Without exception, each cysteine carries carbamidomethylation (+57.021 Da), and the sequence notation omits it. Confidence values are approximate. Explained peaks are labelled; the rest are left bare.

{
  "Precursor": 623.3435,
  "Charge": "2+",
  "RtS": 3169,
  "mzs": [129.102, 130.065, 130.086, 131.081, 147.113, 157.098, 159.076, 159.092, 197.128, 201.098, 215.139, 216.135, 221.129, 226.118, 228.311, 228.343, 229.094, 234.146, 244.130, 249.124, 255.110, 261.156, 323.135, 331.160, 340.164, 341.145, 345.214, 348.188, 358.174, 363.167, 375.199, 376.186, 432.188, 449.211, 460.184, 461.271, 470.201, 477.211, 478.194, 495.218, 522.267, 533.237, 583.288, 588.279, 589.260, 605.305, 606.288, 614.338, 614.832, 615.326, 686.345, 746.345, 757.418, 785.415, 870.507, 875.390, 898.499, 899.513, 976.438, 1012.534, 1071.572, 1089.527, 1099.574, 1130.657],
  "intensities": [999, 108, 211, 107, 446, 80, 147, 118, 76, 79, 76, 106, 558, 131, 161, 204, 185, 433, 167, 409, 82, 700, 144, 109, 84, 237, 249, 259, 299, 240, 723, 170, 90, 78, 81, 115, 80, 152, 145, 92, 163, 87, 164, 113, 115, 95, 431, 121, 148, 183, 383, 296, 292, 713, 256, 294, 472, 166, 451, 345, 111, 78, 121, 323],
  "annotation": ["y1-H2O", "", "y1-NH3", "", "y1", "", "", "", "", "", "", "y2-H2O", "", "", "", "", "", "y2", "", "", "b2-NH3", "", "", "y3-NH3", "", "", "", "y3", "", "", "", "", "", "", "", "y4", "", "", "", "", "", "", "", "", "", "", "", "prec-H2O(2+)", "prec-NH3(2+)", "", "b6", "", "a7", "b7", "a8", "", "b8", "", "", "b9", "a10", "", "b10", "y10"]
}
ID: DRTIEAVLNSK (0.99)
Molecular formula: C52H92N16O19; Mass error: -0.0 ppm; Intensity explained: 41%; Source protein: Serralysin (NCTC10529_01671, A0AAX2J4U5); Precursor neutral mass: 1244.672 Da; Stretches of unproven order: R2-A6

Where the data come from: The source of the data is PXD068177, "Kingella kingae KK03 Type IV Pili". Sampled organism(s): Kingella kingae PYKK081. Sample details: strain: KK03; genotype: wild type; material: purified type IV pili; medium: chocolate agar. Peptides were produced with trypsin as the protease. Instrument | Orbitrap Exploris 480.